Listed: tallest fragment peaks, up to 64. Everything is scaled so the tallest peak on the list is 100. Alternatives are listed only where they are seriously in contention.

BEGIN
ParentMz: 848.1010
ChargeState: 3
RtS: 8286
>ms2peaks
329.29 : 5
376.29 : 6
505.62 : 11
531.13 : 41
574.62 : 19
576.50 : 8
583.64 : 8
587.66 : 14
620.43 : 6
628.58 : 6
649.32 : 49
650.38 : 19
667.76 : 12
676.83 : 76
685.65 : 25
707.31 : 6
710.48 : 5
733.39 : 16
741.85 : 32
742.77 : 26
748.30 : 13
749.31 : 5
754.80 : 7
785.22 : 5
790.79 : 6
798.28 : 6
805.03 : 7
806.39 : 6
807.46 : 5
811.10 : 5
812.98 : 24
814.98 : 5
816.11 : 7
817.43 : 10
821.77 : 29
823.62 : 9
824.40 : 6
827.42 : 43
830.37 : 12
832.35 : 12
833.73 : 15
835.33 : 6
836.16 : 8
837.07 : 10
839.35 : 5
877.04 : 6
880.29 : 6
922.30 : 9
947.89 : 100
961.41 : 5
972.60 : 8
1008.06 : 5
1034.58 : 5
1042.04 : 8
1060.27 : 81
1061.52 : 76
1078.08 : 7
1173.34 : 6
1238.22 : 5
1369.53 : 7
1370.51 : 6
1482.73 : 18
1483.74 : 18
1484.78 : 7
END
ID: [+229.1629]-VGYGTSQSC[+57.0215]SLLPSQVPFETR
How sure: 90%
PTMs: a TMT 6/10/11-plex tag on the N-terminus and carbamidomethylation on C9; Theoretical neutral mass: 2541.2736 Da; Precursor mass error: +3.0 ppm; Backbone bonds with an ion: 8 of 20; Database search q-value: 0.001; Protein: Phosphatidylinositol-3,5-bisphosphate 3-phosphatase MTMR3 (MTMR3, Q13615); Position in protein: 818-838; Protein's organism: Homo sapiens; Precursor neutral mass: 2541.281 Da; Order not fixed by the main ion series: G2-T5, S6-Q7, S8-L11, P13-S14, P17-R21
Interpreted peaks: b1 = 329.29 | y9 2+ or b3-H2O = 531.13 | y10 2+ = 587.66 | y5 = 649.32 | y5 M+1 = 650.38 | b11 2+ = 685.65 | b5 = 707.31 | b12 2+ = 741.85 | y6 = 748.30 | y6 M+1 = 749.31 | y14 2+ = 811.10 | b14 2+ = 833.73 | b7 = 922.30 | b16 2+ = 947.89 | y9 = 1060.27 | b11 = 1369.53 | b11 M+1 = 1370.51 | b12 = 1482.73 | b12 M+1 = 1483.74

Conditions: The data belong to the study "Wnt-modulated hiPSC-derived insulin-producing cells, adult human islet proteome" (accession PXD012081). Sample: Homo sapiens. The study tests whether modulating Wnt signalling (WNT3A, WNT4, WNT5A, WNT5B, WNT5A plus WNT5B, or the tankyrase inhibitor G007-LK) helps hiPSC-derived stage 7 insulin-producing cells mature toward adult human islets. Cells from three hiPSC lines at stages S6, S7 day 7, S7 day 14 and Wnt-modulated S7 cells, together with pooled adult human islets, were compared by TMT 11-plex global proteomics. Each LC-MS run is one basic-pH fraction of a multiplexed pool, so each run holds all conditions. The sample: run type: fraction series; material: hiPSC-derived pancreatic endocrine cells and adult pancreatic islets (mixed in TMT pool); extract: basic pH reversed-phase peptide fraction. Digestion: trypsin. Fragmentation: CID; instrument: Orbitrap Fusion. The fragment scans are low resolution (about ±0.5 m/z).